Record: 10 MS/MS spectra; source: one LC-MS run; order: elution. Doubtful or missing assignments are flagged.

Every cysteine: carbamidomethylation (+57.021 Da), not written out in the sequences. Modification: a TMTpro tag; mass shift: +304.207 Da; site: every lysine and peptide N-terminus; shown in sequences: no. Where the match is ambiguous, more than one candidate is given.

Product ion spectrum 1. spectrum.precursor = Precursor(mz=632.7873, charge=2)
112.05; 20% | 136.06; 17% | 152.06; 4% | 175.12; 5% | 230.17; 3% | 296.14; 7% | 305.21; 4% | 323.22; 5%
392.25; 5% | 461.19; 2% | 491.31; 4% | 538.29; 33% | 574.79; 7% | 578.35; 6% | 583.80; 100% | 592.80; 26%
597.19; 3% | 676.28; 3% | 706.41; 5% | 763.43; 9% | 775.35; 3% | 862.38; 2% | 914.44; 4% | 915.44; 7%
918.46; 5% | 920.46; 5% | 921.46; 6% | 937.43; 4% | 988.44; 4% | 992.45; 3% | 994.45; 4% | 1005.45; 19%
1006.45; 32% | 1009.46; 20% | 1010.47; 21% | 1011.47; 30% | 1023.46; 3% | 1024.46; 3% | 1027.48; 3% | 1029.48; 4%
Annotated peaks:
y1	175.12
b1	392.25
b2	491.31
b3	578.35
b4	706.41
b5	763.43
y4-H3PO4	461.19
y6-H3PO4	676.28
y7-H3PO4	775.35
precursor-H3PO4(2+)	583.80
intact tag	305.21
Candidates, best first:
1. SVSQGCS[Phospho]R	probable
PTMs: phosphorylation on S7 | Molecular formula: C40[13C]7H83N14[15N]2O20PS | Monoisotopic mass: 1263.5603 Da | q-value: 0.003 | Termini: one end was not made by the enzyme

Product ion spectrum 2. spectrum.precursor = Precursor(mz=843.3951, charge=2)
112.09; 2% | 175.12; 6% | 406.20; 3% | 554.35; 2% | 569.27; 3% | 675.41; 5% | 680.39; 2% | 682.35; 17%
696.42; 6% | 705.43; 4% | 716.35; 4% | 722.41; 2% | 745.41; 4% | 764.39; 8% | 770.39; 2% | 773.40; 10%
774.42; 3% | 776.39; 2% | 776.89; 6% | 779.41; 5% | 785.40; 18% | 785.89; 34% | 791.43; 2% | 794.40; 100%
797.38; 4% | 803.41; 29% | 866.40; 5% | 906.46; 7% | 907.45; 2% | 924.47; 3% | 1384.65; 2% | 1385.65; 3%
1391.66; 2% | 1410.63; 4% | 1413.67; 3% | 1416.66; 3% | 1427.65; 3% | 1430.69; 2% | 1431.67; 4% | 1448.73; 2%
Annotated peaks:
y1	175.12
y4	406.20
y5	569.27
y6	682.35
y7	797.38
b4	722.41
y8-H3PO4	866.40
b5-H3PO4	791.43
b6-H3PO4	906.46
precursor-H3PO4(2+)	794.40
R-NH3 immonium	112.09
Candidates, best first:
1. SSSRS[Phospho]DLYSSGR	probable
PTMs: phosphorylation on S5 | Molecular formula: C59[13C]7H110N19[15N]2O28P | Monoisotopic mass: 1684.7742 Da | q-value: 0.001 | Termini: one end was not made by the enzyme

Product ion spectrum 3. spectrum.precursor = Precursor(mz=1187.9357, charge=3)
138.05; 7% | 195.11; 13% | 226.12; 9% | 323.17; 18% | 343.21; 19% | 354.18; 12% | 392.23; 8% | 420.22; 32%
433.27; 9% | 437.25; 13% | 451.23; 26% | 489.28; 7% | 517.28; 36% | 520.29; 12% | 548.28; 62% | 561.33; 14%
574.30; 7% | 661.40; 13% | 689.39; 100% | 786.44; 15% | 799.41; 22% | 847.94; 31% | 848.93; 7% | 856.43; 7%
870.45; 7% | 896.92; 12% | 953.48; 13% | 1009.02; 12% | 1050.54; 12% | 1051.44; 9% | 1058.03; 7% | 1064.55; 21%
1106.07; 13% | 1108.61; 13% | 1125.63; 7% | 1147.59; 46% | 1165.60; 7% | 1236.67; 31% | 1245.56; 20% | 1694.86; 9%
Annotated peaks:
y4	548.28
b4-H3PO4	689.39
QPP internal	323.17
QPPP internal	420.22
Candidates, best first:
1. MLS[Phospho]ALESTVPPSQPPPVGTSAIHMSLLEMR via the M+1 peak	outside chance
2. MLSALESTVPPSQPPPVGTSAIHMS[Phospho]LLEMR via the M+1 peak	outside chance
3. FMTVFY[Phospho]TIITHMLSPLIYTLRNSEMR	outside chance
4. MLSALESTVPPSQPPPVGTS[Phospho]AIHMSLLEMR via the M+1 peak	outside chance

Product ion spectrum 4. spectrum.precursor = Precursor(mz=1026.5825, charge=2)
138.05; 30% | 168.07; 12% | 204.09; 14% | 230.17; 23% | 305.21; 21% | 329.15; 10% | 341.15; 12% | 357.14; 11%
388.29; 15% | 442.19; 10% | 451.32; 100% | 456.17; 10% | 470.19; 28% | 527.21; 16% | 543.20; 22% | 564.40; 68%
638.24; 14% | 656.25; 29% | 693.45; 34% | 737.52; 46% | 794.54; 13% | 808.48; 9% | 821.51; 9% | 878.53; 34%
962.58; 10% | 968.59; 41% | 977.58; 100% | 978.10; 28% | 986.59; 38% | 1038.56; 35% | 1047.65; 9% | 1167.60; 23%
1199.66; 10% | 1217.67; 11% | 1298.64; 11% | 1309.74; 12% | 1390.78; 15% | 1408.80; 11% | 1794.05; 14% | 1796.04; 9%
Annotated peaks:
y1	451.32
y2	564.40
y4	808.48
b1	737.52
b2	794.54
y9-H3PO4	1217.67
b5-H3PO4	1047.65
b8-H3PO4	1390.78
intact tag	305.21
Candidates, best first:
1. KGPSS[Phospho]VEDIK	uncertain
2. KGPS[Phospho]SVEDIK	uncertain
Same sequence; the site is what is uncertain.

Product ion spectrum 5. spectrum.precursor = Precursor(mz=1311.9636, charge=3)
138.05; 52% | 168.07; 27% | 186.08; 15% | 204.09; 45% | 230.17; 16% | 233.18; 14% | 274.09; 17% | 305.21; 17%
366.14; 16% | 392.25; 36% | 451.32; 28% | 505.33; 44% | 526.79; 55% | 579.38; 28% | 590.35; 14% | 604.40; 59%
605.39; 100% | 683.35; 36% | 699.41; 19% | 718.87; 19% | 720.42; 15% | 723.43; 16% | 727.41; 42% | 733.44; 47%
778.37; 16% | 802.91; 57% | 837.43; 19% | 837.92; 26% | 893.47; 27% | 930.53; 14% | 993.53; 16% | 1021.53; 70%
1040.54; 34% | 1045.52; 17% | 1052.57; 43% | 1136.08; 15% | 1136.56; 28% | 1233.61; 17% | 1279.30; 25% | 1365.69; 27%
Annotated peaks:
y1	451.32
y2	579.38
y6	1052.57
y6(2+)	526.79
y9	1365.69
y9(2+)	683.35
y10(2+)	718.87
y12(2+)	802.91
b1	392.25
b2	505.33
b3	604.40
b4	733.44
b5	893.47
b6	1021.53
b8	1233.61
y13-H3PO4(2+)	837.43
a6	993.53
intact tag	305.21
y13-H3PO4(2+) M+1	837.92
Candidates, best first:
1. SIVECQPDASATPGVGTADS[Phospho]PAAPTDSRDDQK via the M+2 peak	probable
PTMs: phosphorylation on S20 | Molecular formula: C147[13C]14H262N41[15N]4O64PS | Monoisotopic mass: 3930.8440 Da

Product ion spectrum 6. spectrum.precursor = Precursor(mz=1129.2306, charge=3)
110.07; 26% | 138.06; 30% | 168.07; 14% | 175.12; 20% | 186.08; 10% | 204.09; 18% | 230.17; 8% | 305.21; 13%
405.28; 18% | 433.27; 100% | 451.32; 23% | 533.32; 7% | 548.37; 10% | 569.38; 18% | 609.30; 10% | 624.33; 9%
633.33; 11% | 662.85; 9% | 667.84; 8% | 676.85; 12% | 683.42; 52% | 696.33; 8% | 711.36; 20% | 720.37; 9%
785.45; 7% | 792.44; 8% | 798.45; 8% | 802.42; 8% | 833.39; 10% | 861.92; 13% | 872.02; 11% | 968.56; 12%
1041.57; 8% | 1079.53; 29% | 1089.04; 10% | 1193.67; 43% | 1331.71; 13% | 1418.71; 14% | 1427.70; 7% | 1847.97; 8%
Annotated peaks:
y1	175.12
y5	569.38
y6	683.42
y7	798.45
y9	968.56
y11	1193.67
b1	433.27
b5	785.45
b7	1041.57
b9(2+)	633.33
b10(2+)	676.85
b11(2+)	720.37
b14(2+)	861.92
b9-H2O(2+)	624.33
b10-H2O(2+)	667.84
b11-H2O(2+)	711.36
a1	405.28
PPGTQQ internal	609.30
H immonium	110.07
intact tag	305.21
Candidates, best first:
1. QPPGTQQSHSSPGEITSS[Phospho]PQGLDNPALLR via the M+2 peak	favoured
2. QPPGTQQSHSSPGEITS[Phospho]SPQGLDNPALLR via the M+2 peak	outside chance
Same sequence; the site is what is uncertain.

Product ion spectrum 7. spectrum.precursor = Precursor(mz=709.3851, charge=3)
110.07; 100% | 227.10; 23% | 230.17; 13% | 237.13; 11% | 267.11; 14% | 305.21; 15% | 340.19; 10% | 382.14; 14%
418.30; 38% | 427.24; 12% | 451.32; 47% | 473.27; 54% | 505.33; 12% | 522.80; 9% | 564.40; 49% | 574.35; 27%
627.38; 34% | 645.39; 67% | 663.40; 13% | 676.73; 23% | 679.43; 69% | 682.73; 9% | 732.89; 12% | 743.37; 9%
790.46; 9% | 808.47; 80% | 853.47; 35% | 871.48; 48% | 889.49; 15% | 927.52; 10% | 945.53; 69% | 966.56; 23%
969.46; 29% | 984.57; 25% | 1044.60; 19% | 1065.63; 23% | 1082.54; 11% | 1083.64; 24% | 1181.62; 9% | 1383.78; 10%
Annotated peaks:
y1	451.32
y2	564.40
y3	679.43
y4	808.47
y5	945.53
y5(2+)	473.27
y6	1044.60
y6(2+)	522.80
y9	1383.78
b1	418.30
b2	505.33
b4	743.37
b6	969.46
b7	1082.54
b8	1181.62
y4-H2O	790.46
y5-H2O	927.52
b3-H3PO4	574.35
b4-H3PO4	645.39
b6-H3PO4	871.48
b7-H3PO4	984.57
b8-H3PO4	1083.64
b11-H3PO4(2+)	732.89
precursor-H3PO4(3+)	676.73
PE internal	227.10
VH internal	237.13
HE internal	267.11
PEI internal	340.19
HED internal	382.14
H immonium	110.07
intact tag	305.21
Candidates, best first:
1. LSS[Phospho]APEIVHEDLK	secure
PTMs: phosphorylation on S3 | Molecular formula: C79[13C]14H155N18[15N]4O31P | Monoisotopic mass: 2125.1317 Da | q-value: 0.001 | Termini: one end was not made by the enzyme

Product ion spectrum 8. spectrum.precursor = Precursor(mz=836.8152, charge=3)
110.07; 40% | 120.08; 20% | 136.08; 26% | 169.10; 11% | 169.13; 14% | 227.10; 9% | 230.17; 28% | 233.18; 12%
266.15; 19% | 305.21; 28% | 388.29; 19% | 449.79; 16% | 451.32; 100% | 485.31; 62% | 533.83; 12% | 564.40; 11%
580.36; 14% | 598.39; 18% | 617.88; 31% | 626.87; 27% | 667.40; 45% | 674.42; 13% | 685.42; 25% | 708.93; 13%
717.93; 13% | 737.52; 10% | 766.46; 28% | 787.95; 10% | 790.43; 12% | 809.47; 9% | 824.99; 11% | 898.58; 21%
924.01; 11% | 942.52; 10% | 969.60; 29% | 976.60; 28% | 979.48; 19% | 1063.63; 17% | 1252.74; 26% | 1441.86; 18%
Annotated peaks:
y1	451.32
y2	580.36
y3	667.40
y4	766.46
y6	976.60
y7	1063.63
y11	1441.86
b1	737.52
b3-H3PO4	969.60
b3-H3PO4(2+)	485.31
b4-H3PO4(2+)	533.83
b6-H3PO4(2+)	617.88
b7-H3PO4(2+)	674.42
b8-H3PO4(2+)	717.93
PA internal	169.10
PPA internal	266.15
Y immonium	136.08
intact tag	305.21
Candidates, best first:
1. KYS[Phospho]PPAISPLVSEK	secure
PTMs: phosphorylation on S3 | Molecular formula: C94[13C]21H190N19[15N]6O33P | Monoisotopic mass: 2507.4222 Da | Termini: one end was not made by the enzyme

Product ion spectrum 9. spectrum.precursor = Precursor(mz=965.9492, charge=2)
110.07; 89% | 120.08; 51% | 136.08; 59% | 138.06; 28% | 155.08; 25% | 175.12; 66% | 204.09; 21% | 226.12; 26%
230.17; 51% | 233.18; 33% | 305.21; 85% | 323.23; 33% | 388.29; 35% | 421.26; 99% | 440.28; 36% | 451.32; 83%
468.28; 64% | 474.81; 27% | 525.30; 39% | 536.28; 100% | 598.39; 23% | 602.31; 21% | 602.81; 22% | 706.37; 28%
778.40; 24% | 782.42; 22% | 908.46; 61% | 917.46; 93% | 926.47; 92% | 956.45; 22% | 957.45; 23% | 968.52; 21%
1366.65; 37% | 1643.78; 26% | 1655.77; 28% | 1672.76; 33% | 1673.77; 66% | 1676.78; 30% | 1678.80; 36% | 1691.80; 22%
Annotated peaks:
y1	175.12
y3	421.26
y4	536.28
y8	956.45
b1	468.28
b2	525.30
b5-H3PO4	778.40
a1	440.28
F immonium	120.08
Y immonium	136.08
intact tag	305.21
y8 M+1	957.45
Candidates, best first:
1. YGPS[Phospho]SVSFADDFVR	favoured
2. YGPSS[Phospho]VSFADDFVR	outside chance
Same sequence; the site is what is uncertain.

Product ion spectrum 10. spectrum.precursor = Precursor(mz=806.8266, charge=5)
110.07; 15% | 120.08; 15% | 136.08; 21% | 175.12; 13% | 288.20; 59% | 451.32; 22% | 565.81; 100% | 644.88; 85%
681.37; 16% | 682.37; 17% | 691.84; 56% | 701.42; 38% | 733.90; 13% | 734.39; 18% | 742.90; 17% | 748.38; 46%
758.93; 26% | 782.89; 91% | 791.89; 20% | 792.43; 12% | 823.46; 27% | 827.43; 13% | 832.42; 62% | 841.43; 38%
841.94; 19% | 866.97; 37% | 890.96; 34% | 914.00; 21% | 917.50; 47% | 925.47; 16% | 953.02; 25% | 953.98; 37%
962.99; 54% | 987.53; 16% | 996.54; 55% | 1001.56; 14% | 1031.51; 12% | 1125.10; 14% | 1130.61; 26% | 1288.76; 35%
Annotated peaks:
y1	175.12
y2	288.20
y8	1288.76
y8(2+)	644.88
y9(2+)	701.42
y10(2+)	758.93
y11(2+)	823.46
y12(2+)	866.97
y13(2+)	917.50
y14(2+)	953.02
y15(2+)	996.54
y18(2+)	1125.10
b10(2+)	691.84
b11(2+)	748.38
b12(2+)	791.89
b13(2+)	841.43
b14(2+)	890.96
b16(2+)	962.99
y15-H2O(2+)	987.53
b8-H3PO4	1130.61
b8-H3PO4(2+)	565.81
b12-H3PO4(2+)	742.90
b12-H2O(2+)	782.89
b13-H3PO4(2+)	792.43
b13-H2O(2+)	832.42
b15-H2O(2+)	925.47
b16-H3PO4(2+)	914.00
b16-H2O(2+)	953.98
PNKIED internal	1001.56
Candidates, best first:
1. EVSSRPST[Phospho]PGLSVVSGISATSEDIPNKIEDLR via the M+1 peak	outside chance
2. EVS[Phospho]SRPSTPGLSVVSGISATSEDIPNKIEDLR via the M+1 peak	outside chance
3. EVSS[Phospho]RPSTPGLSVVSGISATSEDIPNKIEDLR via the M+1 peak	outside chance
4. EVSSRPS[Phospho]TPGLSVVSGISATSEDIPNKIEDLR via the M+1 peak	outside chance
Same sequence; the site is what is uncertain.

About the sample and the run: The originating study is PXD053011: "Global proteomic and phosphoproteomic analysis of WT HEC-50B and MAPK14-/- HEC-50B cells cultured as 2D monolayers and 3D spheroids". The sample is from Homo sapiens. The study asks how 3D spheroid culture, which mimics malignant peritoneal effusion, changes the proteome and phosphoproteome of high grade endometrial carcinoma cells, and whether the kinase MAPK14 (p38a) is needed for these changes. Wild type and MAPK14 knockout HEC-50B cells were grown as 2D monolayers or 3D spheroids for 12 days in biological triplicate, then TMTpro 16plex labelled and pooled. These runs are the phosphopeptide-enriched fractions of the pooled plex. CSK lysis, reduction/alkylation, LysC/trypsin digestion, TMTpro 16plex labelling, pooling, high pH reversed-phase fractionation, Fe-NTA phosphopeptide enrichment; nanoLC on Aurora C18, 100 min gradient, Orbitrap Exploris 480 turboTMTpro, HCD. Recorded for this sample: strain: HEC-50B; material: cells; time: 12 days culture; extract: phosphopeptides (Fe-NTA enrichment); mixed conditions: wild type and MAPK14 knockout, 2D monolayer and 3D spheroid; fraction: 2. Cleavage enzyme: trypsin. The mass spectrometer used was Orbitrap Exploris 480, with HCD as the fragmentation method.